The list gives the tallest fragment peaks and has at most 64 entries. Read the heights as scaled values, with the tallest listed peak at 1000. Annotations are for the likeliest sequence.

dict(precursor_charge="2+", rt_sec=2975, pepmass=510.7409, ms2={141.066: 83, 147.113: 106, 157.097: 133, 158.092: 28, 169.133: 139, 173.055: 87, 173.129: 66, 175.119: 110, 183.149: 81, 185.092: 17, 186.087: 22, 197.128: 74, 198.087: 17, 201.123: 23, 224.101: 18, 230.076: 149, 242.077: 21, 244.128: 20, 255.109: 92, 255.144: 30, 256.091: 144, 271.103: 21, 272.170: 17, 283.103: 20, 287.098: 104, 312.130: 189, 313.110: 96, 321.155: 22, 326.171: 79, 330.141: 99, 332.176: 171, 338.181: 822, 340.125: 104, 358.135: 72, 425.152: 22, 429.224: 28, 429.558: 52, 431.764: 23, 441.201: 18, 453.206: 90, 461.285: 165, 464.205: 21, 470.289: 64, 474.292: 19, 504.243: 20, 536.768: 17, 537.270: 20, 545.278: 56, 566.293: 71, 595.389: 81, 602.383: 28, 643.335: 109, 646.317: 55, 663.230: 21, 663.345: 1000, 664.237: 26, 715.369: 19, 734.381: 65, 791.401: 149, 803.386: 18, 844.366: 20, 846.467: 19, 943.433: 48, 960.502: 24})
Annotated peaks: 158.092 y_1-NH3, 173.055 internal GD, 175.119 y_1, 230.076 b_3, 287.098 b_4, 321.155 y_2-NH3, 326.171 internal PID, 330.141 a_5, 332.176 y_5++, 338.181 y_2, 340.125 b_5-H2O, 358.135 b_5, 453.206 y_3, 566.293 y_4, 646.317 y_5-NH3, 663.345 y_5, 734.381 y_6, 791.401 y_7
Possible identities:
* GGDGAPIDYR | 99%
Elemental formula: C43H65N13O16
Theoretical neutral mass: 1019.4672 Da
Intensity explained: 58%
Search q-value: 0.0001
Neutral mass: 1019.467 Da
Residues whose order the peaks leave open: G1-D3

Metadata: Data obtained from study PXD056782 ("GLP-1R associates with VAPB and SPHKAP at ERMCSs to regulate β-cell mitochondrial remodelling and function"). The sample was sourced from Rattus norvegicus. Conditions of this sample: material: beta cell line (insulinoma cells); extract: anti-FLAG co-immunoprecipitate, on-bead tryptic digest. Peptides were produced with trypsin as the protease. These are HCD spectra acquired on Q Exactive.